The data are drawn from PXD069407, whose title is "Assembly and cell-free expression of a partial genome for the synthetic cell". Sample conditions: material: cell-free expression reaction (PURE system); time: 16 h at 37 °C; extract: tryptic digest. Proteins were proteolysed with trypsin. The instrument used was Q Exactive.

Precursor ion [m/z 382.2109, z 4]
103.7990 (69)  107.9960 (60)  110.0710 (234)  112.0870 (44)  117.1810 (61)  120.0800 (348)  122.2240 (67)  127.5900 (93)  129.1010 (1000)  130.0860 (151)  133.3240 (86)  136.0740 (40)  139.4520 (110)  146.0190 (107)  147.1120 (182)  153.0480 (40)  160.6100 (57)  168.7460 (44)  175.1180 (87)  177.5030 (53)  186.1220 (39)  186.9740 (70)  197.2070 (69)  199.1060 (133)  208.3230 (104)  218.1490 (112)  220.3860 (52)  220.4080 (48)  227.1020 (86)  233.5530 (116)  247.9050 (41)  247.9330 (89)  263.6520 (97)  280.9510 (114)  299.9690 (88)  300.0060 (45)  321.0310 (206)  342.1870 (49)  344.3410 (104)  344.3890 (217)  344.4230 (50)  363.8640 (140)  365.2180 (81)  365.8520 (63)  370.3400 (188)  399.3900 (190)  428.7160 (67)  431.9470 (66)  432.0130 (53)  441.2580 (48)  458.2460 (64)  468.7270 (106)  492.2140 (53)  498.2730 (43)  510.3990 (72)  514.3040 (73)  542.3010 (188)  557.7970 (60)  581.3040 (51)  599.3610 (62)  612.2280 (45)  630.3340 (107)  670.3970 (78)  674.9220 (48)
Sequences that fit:
  ANRVTKPEAGHFAK: 0.99
Modifications: none; Formula: C67H108N22O19; Calculated monoisotopic mass: 1524.8161 Da; Error: -1.1 ppm; Bonds covered: 8 of 13; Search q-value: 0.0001; Neutral mass: 1524.814 Da
Assigned peaks: 147.1120 -> y1+ +K | 218.1490 -> y2+ +A | 365.2180 -> y3+ +F | 630.3340 -> y6+ +AGH | 428.7160 -> y8++ +PE | 342.1870 -> b3+ +ANR | 441.2580 -> b4+ +V | 542.3010 -> b5+ +T | 670.3970 -> b6+ +K | 581.3040 -> b11++ | 129.1010 -> y1-H2O+ | 130.0860 -> y1-NH3+ | 514.3040 -> a5+ | 110.0710 -> immonium H | 112.0870 -> immonium R-NH3 | 120.0800 -> immonium F